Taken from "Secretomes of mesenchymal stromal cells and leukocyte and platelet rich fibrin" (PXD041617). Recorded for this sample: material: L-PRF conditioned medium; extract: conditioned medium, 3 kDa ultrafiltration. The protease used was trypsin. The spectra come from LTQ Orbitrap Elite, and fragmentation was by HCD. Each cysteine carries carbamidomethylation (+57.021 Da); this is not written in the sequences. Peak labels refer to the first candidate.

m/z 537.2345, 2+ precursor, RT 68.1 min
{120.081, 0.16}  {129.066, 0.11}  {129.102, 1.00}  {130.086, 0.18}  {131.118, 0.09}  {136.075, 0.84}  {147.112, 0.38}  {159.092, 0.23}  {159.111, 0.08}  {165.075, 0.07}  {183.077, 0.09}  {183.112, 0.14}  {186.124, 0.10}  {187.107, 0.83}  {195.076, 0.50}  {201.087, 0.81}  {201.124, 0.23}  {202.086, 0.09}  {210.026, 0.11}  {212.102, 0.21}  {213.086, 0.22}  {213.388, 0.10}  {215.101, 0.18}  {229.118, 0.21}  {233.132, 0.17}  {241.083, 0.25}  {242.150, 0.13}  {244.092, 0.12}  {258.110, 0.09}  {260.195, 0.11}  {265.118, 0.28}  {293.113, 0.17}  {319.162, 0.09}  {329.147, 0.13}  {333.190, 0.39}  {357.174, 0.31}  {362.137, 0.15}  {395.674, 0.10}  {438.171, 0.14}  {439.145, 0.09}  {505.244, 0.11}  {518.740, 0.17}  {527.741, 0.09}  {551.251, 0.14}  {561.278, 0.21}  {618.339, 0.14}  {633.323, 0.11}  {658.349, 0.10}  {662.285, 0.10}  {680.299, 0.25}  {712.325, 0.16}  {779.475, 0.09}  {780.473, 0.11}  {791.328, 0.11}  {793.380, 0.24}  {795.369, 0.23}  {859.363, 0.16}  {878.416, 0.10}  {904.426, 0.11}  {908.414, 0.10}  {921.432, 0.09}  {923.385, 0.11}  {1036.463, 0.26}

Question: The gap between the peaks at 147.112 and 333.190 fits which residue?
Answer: It works out to 186.078, which fits tryptophan (W) (residue mass 186.079).

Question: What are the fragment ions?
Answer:
147.112,y1 +K
333.190,y2 +W
712.325,y5 +YTD
859.363,y6 +M(+15.99)
215.101,b2 +DV
362.137,b3 +M(+15.99)
129.102,y1-H2O
130.086,y1-NH3
187.107,a2
136.075,imm(Y)
159.092,imm(W)

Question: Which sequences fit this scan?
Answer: DVM(+15.99)YTDWK
Confidence in the match: 98%

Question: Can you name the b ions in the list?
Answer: b2 and b3.

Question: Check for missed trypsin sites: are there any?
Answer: No missed sites.